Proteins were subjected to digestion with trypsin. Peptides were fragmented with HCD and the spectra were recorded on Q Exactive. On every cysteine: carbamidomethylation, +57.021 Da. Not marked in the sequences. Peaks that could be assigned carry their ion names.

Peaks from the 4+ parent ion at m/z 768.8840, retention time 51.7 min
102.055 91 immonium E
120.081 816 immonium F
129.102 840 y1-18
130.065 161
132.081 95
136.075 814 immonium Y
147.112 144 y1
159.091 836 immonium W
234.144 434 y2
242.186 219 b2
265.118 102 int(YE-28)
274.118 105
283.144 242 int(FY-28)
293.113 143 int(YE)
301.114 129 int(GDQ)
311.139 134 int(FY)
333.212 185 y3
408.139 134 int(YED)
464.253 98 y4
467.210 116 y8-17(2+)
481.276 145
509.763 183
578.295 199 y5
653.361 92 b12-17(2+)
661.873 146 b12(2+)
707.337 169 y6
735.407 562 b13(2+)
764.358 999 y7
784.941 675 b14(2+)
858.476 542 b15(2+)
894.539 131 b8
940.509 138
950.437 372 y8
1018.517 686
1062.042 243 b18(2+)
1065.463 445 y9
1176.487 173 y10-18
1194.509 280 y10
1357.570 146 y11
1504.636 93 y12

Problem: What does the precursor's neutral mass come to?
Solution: 3071.507 Da, which is the difference m/z − 1.00728 multiplied by 4.

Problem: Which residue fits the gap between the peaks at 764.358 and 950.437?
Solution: Observed difference: 186.079. Matching residue: tryptophan (W). Residue mass: 186.079.

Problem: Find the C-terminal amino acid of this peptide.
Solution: Lysine, symbol K.

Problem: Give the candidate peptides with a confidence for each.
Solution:
  LKKPDQAIKGDQFVFYEDWGENMVSK - very high

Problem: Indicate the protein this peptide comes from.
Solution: Acylamino-acid-releasing enzyme (APEH, P13798), residues 194 to 219.